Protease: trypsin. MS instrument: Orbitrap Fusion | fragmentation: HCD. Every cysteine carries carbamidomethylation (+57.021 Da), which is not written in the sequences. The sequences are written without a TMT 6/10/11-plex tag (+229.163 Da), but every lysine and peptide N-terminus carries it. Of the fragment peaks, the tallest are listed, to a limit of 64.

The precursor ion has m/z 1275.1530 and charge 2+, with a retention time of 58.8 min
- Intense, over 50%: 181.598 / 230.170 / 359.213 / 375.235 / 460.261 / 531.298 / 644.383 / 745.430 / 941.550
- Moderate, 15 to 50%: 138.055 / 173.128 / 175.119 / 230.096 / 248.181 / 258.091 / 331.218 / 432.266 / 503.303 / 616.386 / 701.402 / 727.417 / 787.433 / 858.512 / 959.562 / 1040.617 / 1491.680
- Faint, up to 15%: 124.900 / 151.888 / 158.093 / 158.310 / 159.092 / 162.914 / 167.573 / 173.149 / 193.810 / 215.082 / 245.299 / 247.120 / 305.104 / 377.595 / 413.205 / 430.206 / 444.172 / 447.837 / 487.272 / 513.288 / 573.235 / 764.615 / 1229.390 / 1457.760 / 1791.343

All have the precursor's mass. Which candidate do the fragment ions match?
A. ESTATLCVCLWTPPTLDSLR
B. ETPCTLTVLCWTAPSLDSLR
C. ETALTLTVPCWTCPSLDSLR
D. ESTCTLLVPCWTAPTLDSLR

C, sequence ETALTLTVPCWTCPSLDSLR. Matches (b and y ions) = 3 for A, 5 for B, 11 for C and 3 for D.

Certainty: 0.99
Fragment ions: 531.298 = b_3; 375.235 = y_3; 644.383 = b_4; 230.170 = tag ion; 460.261 = b_2; 745.430 = b_5; 359.213 = b_1; 941.550 = b_7-H2O; 503.303 = a_3; 175.119 = y_1; 331.218 = a_1; 258.091 = PC internal; 1491.680 = y_12; 727.417 = b_5-H2O; 432.266 = a_2; 616.386 = a_4; 230.096 = PC-CO internal; 959.562 = b_7; 858.512 = b_6; 1040.617 = b_8-H2O; 787.433 = y_7; 444.172 = PCW internal; 413.205 = PSLD internal; 158.093 = y_1-NH3; 513.288 = b_3-H2O; 159.092 = Imm-W